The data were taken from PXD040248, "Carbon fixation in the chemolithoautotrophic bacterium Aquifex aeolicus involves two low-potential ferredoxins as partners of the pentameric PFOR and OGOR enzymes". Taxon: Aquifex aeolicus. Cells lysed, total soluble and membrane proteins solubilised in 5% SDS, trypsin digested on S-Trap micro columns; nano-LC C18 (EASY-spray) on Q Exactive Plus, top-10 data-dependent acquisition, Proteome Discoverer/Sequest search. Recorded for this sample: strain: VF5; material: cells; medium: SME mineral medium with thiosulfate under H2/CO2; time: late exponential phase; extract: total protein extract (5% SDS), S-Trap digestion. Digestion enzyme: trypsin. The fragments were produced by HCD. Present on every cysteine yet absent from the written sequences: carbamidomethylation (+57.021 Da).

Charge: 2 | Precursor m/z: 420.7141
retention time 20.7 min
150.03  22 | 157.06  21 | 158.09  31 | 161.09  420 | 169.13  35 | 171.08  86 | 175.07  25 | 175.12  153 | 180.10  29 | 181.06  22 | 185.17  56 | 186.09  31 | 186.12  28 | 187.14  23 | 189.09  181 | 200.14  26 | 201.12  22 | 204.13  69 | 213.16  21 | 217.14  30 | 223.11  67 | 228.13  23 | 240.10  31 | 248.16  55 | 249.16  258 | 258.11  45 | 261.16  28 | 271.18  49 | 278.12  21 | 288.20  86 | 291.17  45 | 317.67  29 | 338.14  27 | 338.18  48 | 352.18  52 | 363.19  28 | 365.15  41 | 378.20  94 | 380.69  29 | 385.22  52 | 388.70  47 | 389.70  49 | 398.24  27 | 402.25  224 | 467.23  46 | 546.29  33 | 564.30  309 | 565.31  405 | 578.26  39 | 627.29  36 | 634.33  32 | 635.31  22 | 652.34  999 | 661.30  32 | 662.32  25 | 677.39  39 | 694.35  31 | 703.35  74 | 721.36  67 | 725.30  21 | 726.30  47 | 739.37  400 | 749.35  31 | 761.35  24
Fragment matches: y1 at 175.12, y2 at 288.20, y3 at 402.25, y4 at 565.31, y5 at 652.34, y6 at 739.37, b2 at 189.09, y1-NH3 at 158.09, y2-NH3 at 271.18, y3-NH3 at 385.22, y5-H2O at 634.33, y5-NH3 at 635.31, y5-H2O^2 at 317.67, y6-H2O at 721.36, b2-H2O at 171.08, b3-H2O at 258.11, a2 at 161.09, internal SS-H2O at 157.06, internal SS at 175.07, internal NL-CO at 200.14, internal NL at 228.13, internal SYN at 365.15
Best match: TSSYNLR
Posterior probability: 0.99
Lower-ranked matches: nothing close
Mods: none | Molecular formula: C35H57N11O13 | Mass error: -0.1 ppm | Backbone bonds with an ion: 6 of 6